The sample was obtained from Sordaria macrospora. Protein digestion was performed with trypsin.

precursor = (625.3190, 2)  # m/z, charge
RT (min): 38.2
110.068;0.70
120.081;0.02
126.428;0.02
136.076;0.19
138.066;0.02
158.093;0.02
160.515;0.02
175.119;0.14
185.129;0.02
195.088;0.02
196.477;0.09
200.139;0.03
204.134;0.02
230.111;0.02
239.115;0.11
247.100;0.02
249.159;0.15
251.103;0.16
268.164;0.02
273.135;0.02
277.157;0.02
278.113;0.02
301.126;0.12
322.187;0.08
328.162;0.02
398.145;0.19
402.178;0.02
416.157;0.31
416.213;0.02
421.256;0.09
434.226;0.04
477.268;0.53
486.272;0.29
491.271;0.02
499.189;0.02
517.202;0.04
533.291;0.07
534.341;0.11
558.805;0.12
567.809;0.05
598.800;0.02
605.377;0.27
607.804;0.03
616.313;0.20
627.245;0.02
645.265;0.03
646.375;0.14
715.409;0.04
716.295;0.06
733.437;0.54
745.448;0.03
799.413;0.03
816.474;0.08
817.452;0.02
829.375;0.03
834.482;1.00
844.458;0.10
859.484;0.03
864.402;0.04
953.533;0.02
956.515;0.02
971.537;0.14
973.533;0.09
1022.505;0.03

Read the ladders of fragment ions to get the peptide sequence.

A neutral mass of 1248.623 Da follows from the precursor at m/z 625.3190 with charge 2+.

Reading the y ions from the C-terminus, with water plus a proton (19.018) as the start:
y1 175.119: +156.101 = R
y2 322.187: +147.068 = F
y3 421.256: +99.069 = V
y4 534.341: +113.085 = L/I
y5 605.377: +71.036 = A
y6 733.437: +128.060 = Q
y7 834.482: +101.045 = T
y8 971.537: +137.055 = H
Last y ion to whole peptide (MH+): 278.09 = a gap consistent with D + Y, or F + M, or M + M(+15.99)

b series | from N-terminus | start H+ (1.007):
b 416.157: +415.150 = a gap (residues unknown)
b 517.202: +101.045 = T
b 645.265: +128.063 = Q
b 716.295: +71.030 = A
b 829.375: +113.080 = L/I
Difference between MH+ less water and the last b ion: 402.25 = a gap (residues unknown)

These singly charged ions give only part of the sequence: {278.09}HTQALVFR. Mass does not tell L from I, so L stands for either.

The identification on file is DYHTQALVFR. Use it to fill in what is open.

The gap of 278.09 is DY, calculated 278.090.
The peptide's calculated mass is 1248.625 Da.

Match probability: 0.99
Interpreted peaks:
* 175.119 = y1
* 322.187 = y2
* 421.256 = y3
* 534.341 = y4
* 605.377 = y5
* 733.437 = y6
* 834.482 = y7
* 971.537 = y8
* 486.272 = y8++
* 567.809 = y9++
* 416.157 = b3
* 517.202 = b4
* 645.265 = b5
* 716.295 = b6
* 829.375 = b7
* 158.093 = y1-NH3
* 816.474 = y7-H2O
* 817.452 = y7-NH3
* 953.533 = y8-H2O
* 477.268 = y8-H2O++
* 558.805 = y9-H2O++
* 398.145 = b3-H2O
* 499.189 = b4-H2O
* 627.245 = b5-H2O
* 251.103 = a2
* 616.313 = parent-H2O++
* 185.129 = AL internal
* 239.115 = HT internal
* 402.178 = YHT internal
* 120.081 = imm(F)
* 136.076 = imm(Y)